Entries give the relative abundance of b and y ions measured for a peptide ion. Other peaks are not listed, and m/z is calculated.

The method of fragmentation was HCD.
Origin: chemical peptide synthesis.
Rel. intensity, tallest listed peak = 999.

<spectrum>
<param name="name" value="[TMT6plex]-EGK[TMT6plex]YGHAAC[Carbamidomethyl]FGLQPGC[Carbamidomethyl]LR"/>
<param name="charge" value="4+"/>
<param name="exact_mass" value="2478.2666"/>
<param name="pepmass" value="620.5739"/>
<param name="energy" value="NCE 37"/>
<mzs>175.119 288.203 301.658 359.213 377.550 387.250 401.229 424.908 478.252 497.292 505.255 527.275 546.282 565.822 583.976 601.340 602.308 636.859 716.874 730.366 731.364 790.408 818.919 843.451 875.461 900.472 939.490 1047.540 1207.571</mzs>
<intensities>110 50 130 20 440 20 340 270 220 420 140 40 240 400 10 330 999 340 140 170 50 60 300 60 40 120 20 50 20</intensities>
<annotation>"y1" "y2" "y5++" "b1" "b6+++" "b3++" "b7+++" "b8+++" "b9+++" "b5++" "y4" "b10+++" "b11+++" "b6++" "b12+++" "b7++" "y5" "b8++" "b9++" "y6" "b16+++" "b10++" "b11++" "y7" "b12++" "y8" "b13++" "y9" "y10"</annotation>
</spectrum>

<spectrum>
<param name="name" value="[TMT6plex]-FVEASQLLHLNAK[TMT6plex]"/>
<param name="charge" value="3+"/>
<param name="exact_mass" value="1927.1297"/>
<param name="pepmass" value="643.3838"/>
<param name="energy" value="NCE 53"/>
<mzs>224.160 376.276 377.239 447.313 476.307 561.356 605.350 674.440 676.387 763.419 811.499 891.477 1004.561</mzs>
<intensities>30 230 659 190 480 280 999 150 500 310 30 250 40</intensities>
<annotation>"y2++" "y1" "b1" "y2" "b2" "y3" "b3" "y4" "b4" "b5" "y5" "b6" "b7"</annotation>
</spectrum>

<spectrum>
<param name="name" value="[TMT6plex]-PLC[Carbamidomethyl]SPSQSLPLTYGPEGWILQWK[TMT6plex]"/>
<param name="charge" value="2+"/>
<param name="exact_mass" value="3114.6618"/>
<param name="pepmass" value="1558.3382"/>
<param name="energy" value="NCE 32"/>
<mzs>376.276 440.307 562.355 600.338 687.370 690.414 803.498 871.455 916.582 999.513 1086.545 1102.661 1159.682 1199.629 1385.778 1409.766 1442.799 1510.814 1673.877 1917.047</mzs>
<intensities>526 210 631 315 526 579 579 105 210 368 473 53 158 999 158 158 315 105 105 105</intensities>
<annotation>"y1" "b2" "y2" "b3" "b4" "y3" "y4" "b6" "y5" "b7" "b8" "y6" "y7" "b9" "y9" "b11" "y10" "b12" "b13" "y14"</annotation>
</spectrum>

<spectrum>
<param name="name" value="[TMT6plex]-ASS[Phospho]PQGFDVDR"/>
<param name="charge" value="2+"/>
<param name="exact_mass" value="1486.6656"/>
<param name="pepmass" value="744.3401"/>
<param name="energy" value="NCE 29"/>
<mzs>175.119 290.146 301.207 388.239 389.214 504.241 555.238 651.310 708.331 780.349 837.371 933.442 1099.466 1313.561</mzs>
<intensities>599 50 230 130 529 70 70 50 140 90 40 999 120 70</intensities>
<annotation>"y1" "y2" "b1" "b2" "y3" "y4" "b3" "y5" "y6" "b5" "b6" "y8" "b8" "b10"</annotation>
</spectrum>

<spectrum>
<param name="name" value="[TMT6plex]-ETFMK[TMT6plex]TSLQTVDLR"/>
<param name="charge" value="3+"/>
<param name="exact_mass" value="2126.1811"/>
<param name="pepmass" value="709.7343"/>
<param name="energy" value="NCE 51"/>
<mzs>175.119 288.203 359.213 403.230 460.260 502.298 548.317 598.841 603.346 607.329 642.357 731.405 738.369 931.521 1032.568</mzs>
<intensities>779 999 250 10 220 20 60 30 10 210 60 10 110 10 10</intensities>
<annotation>"y1" "y2" "b1" "y3" "b2" "y4" "b5++" "b6++" "y5" "b3" "b7++" "y6" "b4" "y8" "y9"</annotation>
</spectrum>

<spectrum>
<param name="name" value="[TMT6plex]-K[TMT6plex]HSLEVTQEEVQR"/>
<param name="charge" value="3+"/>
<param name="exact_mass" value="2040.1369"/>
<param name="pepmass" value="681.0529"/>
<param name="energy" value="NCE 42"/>
<mzs>175.119 294.218 303.178 362.747 402.246 406.263 462.805 527.326 531.289 559.278 576.861 587.428 627.385 660.331 691.414 724.487 727.865 755.935 788.390 811.519 820.456 889.437 934.020 988.506 1053.646 1117.548 1152.714 1230.632 1317.664 1454.723</mzs>
<intensities>589 150 110 330 260 629 290 999 250 10 300 190 190 120 150 40 10 130 120 30 70 300 40 210 60 160 20 100 140 110</intensities>
<annotation>"y1" "b1++" "y2" "b2++" "y3" "b3++" "b4++" "b5++" "y4" "y9++" "b6++" "b1" "b7++" "y5" "b8++" "b2" "y12++" "b9++" "y6" "b3" "b10++" "y7" "b12++" "y8" "b5" "y9" "b6" "y10" "y11" "y12"</annotation>
</spectrum>

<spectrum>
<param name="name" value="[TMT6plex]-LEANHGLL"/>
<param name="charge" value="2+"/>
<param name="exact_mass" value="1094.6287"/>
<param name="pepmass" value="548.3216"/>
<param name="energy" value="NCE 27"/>
<mzs>245.186 343.254 397.722 426.232 439.266 472.297 482.774 543.334 657.377 794.436 851.457</mzs>
<intensities>10 20 230 999 40 20 789 20 130 60 10</intensities>
<annotation>"y2" "b1" "b5++" "b6++" "y4" "b2" "b7++" "b3" "b4" "b5" "b6"</annotation>
</spectrum>

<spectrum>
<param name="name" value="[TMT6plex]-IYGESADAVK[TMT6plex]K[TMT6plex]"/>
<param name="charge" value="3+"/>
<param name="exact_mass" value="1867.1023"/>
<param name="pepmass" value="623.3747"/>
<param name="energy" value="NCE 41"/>
<mzs>343.254 367.270 376.276 416.805 452.323 506.318 509.837 563.339 588.871 681.903 692.382 733.534 746.924 763.435 779.414 850.451 903.639 965.478 1018.666 1036.515 1135.583 1176.735 1362.799</mzs>
<intensities>789 110 529 50 999 260 90 140 190 190 250 170 50 420 160 80 80 559 100 220 110 60 80</intensities>
<annotation>"b1" "y2++" "y1" "y3++" "y4++" "b2" "y5++" "b3" "y7++" "y9++" "b4" "y2" "b10++" "y10++" "b5" "b6" "y4" "b7" "y5" "b8" "b9" "y7" "y9"</annotation>
</spectrum>

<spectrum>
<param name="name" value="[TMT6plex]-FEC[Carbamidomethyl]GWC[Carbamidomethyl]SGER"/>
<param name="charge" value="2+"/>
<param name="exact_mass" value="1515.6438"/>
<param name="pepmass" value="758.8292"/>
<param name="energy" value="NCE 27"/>
<mzs>175.119 361.183 377.239 448.215 506.281 608.246 666.312 723.333 851.346 909.413 1011.377 1069.443 1140.420 1156.475 1342.539</mzs>
<intensities>999 120 539 160 579 140 190 210 240 420 430 240 310 110 300</intensities>
<annotation>"y1" "y3" "b1" "y4" "b2" "y5" "b3" "b4" "y7" "b5" "y8" "b6" "y9" "b7" "b9"</annotation>
</spectrum>

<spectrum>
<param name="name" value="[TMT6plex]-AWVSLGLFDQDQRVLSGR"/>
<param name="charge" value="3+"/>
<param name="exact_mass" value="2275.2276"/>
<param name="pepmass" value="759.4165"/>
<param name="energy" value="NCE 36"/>
<mzs>175.119 232.140 301.207 319.172 344.217 408.246 432.257 465.759 487.287 529.789 531.325 586.355 660.836 673.387 687.426 717.378 745.889 786.471 802.431 815.485 843.493 845.947 873.462 895.481 922.996 930.512 956.577 979.539 988.521 1023.055 1051.565 1058.570 1103.645 1173.597 1218.672 1461.758</mzs>
<intensities>170 40 260 90 20 999 100 20 210 589 110 200 30 230 10 20 80 110 50 110 360 160 50 120 30 10 180 50 190 20 90 60 40 10 170 100</intensities>
<annotation>"y1" "y2" "b1" "y3" "y6++" "y7++" "y4" "y8++" "b2" "y9++" "y5" "b3" "y11++" "b4" "y6" "y12++" "y13++" "b5" "y14++" "y7" "b6" "y15++" "b13++" "y16++" "b14++" "y8" "b7" "b15++" "y17++" "b16++" "b17++" "y9" "b8" "y10" "b9" "b11"</annotation>
</spectrum>

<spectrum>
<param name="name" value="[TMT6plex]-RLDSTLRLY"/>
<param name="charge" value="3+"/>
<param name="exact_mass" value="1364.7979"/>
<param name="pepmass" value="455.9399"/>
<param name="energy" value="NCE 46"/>
<mzs>182.081 193.639 250.181 295.165 307.695 351.211 386.271 401.735 451.266 458.277 499.355 564.350 614.382 665.398 701.414 752.430 802.462 867.457 915.546 980.541</mzs>
<intensities>190 400 20 60 999 150 100 210 180 240 40 270 110 130 40 210 80 80 50 40</intensities>
<annotation>"y1" "b1++" "b2++" "y2" "b3++" "b4++" "b1" "b5++" "y3" "b6++" "b2" "y4" "b3" "y5" "b4" "y6" "b5" "y7" "b6" "y8"</annotation>
</spectrum>